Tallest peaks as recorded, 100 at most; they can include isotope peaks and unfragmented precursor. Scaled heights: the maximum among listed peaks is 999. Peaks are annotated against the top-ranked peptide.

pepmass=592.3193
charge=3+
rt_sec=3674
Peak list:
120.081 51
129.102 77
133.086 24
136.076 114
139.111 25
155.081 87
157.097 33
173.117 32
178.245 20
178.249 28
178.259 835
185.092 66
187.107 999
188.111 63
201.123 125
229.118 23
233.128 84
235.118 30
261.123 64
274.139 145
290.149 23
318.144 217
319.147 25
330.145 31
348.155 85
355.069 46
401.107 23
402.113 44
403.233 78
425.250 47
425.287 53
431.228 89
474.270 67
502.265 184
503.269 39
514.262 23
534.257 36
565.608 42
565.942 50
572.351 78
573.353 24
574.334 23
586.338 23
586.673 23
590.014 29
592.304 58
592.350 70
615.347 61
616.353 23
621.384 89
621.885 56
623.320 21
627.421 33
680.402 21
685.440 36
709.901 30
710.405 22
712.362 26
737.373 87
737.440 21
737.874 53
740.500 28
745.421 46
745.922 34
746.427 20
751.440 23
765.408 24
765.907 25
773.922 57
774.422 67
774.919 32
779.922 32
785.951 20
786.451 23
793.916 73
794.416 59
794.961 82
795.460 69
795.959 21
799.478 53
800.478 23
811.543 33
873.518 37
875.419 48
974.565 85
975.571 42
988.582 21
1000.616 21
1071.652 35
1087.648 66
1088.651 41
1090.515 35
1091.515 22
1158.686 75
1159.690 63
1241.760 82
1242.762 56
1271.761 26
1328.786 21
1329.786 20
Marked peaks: {"201.123": "a2", "136.076": "Imm-Y", "737.373": "b12(2+)", "572.351": "y5", "793.916": "b13(2+)", "774.422": "y13(2+) iso1", "794.416": "b13(2+) iso1", "773.922": "y13(2+)", "737.874": "b12(2+) iso1", "799.478": "y7", "875.419": "b7", "685.440": "y6", "1090.515": "b9", "774.919": "y13(2+) iso2", "712.362": "b6", "765.907": "y13-NH3(2+) iso1", "573.353": "y5 iso1", "765.408": "y13-NH3(2+)", "800.478": "y7 iso1", "229.118": "b2", "514.262": "b4", "1091.515": "b9 iso1"}
Candidate: DIERPTYTNLNRLIG
ID confidence: 90%
Lower-ranked matches: none in contention
Modifications: none; Elemental formula: C77H127N23O25; Calculated monoisotopic mass: 1773.9373 Da; Precursor error: -0.7 ppm; Explained intensity: 17%; Backbone bonds with an ion: 9 of 14; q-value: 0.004; Neutral mass: 1773.936 Da

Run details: Organism of origin: Homo sapiens. Keep in mind that nobody digested this sample with a protease before measuring it. The fragmentation method was HCD, and the measurements were made on Orbitrap Fusion Lumos.